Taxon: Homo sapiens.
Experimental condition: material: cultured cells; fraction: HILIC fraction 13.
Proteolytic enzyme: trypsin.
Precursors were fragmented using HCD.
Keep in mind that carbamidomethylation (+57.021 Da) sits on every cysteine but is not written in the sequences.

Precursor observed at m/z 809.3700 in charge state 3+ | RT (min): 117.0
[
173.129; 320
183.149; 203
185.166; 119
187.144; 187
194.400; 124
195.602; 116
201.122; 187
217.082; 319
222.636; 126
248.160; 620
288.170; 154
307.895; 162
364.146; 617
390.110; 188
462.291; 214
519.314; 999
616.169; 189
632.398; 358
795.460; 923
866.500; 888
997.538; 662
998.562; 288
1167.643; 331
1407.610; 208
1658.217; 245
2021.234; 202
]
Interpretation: TDFYDQCN(deam)DVGLMAYLGTITK, 0.55; TDFYDQ(deam)CNDVGLMAYLGTITK, 0.35; TDFYDQCNDVGLMAYLGTITK picked at isotope +1, 0.05
Source protein: COP9 signalosome complex subunit 6 (COPS6, Q7L5N1)
Position in protein: 277-297
Species: Homo sapiens
Peaks accounted for, taking the likeliest candidate: b2 at 217.082, y2 at 248.160, b3 at 364.146, y4 at 462.291, y5 at 519.314, y6 at 632.398, y7 at 795.460, y8 at 866.500, y9 at 997.538, y11 at 1167.643